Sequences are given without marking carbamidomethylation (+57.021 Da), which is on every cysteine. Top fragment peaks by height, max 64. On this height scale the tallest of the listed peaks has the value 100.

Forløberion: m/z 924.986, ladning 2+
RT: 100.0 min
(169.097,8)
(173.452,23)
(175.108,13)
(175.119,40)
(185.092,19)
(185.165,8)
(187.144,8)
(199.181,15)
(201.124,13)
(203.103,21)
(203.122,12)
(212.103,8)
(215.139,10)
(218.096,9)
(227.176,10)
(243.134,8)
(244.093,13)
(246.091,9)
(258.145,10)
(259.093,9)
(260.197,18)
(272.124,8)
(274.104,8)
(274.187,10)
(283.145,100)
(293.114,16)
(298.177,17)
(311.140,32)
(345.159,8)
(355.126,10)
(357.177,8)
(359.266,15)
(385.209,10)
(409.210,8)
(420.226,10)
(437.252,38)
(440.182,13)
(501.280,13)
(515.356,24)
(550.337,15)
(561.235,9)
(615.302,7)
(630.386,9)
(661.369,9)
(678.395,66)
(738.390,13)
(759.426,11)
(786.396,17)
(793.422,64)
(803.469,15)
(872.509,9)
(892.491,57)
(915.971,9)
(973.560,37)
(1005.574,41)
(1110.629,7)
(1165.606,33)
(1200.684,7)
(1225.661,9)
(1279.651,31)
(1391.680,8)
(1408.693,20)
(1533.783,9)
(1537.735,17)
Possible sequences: {"TTISMDNITLEDGVVIK": 0.99}
Molecular formula: C79H137N19O29S
Theoretical neutral mass: 1847.9550 Da
Share of listed intensity explained: 19%
Backbone bonds with an ion: 10 of 16
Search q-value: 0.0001
Protein: Organic solvent tolerance-like N-terminal domain-containing protein (HMPREF0397_0632, D5RBP7)
Neutral mass: 1847.957 Da
Ions assigned: 260.197 (y_2) | 359.266 (y_3) | 515.356 (y_5) | 630.386 (y_6) | 759.426 (y_7) | 872.509 (y_8) | 973.560 (y_9) | 1200.684 (y_11) | 1533.783 (y_14) | 203.103 (b_2) | 185.092 (b_2-H2O) | 298.177 (b_3-H2O) | 385.209 (b_4-H2O) | 175.108 (a_2)
Probably mixed in: FYEENCLVDQIYVR [z=2] - 175.119 (y_1) | 274.187 (y_2) | 311.140 (b_2) | 437.252 (y_3) | 440.182 (b_3) | 550.337 (y_4) | 678.395 (y_5) | 793.422 (y_6) | 892.491 (y_7) | 1005.574 (y_8) | 1165.606 (y_9) | 1279.651 (y_10) | 1408.693 (y_11) | 1537.735 (y_12)

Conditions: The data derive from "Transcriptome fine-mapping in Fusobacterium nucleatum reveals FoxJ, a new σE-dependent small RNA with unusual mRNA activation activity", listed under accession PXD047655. Source species: Fusobacterium nucleatum subsp. nucleatum ATCC 23726. Experimental condition: strain: ATCC 23726; material: cells; genome: NZ_CP028109.1. Proteolytic enzyme: trypsin. Fragmentation: HCD; instrument: Orbitrap Fusion.